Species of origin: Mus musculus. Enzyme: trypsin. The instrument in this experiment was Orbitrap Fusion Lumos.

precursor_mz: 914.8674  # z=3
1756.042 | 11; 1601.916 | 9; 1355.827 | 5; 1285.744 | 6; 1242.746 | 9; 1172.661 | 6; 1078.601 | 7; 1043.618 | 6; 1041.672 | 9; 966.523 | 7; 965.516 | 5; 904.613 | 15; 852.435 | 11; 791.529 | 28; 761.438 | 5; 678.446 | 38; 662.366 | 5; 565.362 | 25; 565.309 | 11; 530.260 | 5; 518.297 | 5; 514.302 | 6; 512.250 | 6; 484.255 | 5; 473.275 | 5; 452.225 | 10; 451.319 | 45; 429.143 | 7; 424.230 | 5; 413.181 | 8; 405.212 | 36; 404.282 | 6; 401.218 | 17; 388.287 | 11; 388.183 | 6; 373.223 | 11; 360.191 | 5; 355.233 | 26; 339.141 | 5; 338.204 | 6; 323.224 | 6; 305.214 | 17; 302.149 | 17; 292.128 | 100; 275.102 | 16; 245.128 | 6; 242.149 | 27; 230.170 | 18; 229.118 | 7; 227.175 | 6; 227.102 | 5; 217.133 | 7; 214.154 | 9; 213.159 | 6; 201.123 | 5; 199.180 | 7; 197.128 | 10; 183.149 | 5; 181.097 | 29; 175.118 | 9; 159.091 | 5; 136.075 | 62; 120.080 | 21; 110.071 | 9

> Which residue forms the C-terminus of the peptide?
Lysine (K).

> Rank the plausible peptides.
YQLLQLVEPFGVISNHLILNK(+304.21)
Confidence in the match: high

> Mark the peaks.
{"451.319": "y1", "565.362": "y2", "678.446": "y3", "791.529": "y4", "904.613": "y5", "1041.672": "y6", "1242.746": "y8", "1355.827": "y9", "1756.042": "y13", "292.128": "b2", "405.212": "b3", "518.297": "b4", "275.102": "b2-17", "388.183": "b3-17", "199.180": "int LL-28", "201.123": "int IS", "213.159": "int LV", "214.154": "int QL-28", "217.133": "int PF-28", "227.102": "int EP", "227.175": "int LL", "229.118": "int VE", "242.149": "int QL", "245.128": "int PF", "302.149": "int PFG", "339.141": "int SNH", "355.233": "int QLL", "401.218": "int PFGV", "452.225": "int ISNH", "514.302": "int PFGVI", "110.071": "H immonium", "120.080": "F immonium", "136.075": "Y immonium", "305.214": "whole tag"}

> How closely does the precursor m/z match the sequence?
Theory gives m/z 914.8674; the error is then 0.0 ppm.

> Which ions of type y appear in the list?
y1, y2, y3, y4, y5, y6, y8, y9 and y13.

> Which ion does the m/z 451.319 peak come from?
m/z: 451.319 | Ion: y1 | Description: the last residue (K), charge 1+

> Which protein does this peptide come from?
Matrin-3 (Matr3, Q8K310), residues 413 to 433 (shared; other genes: 1).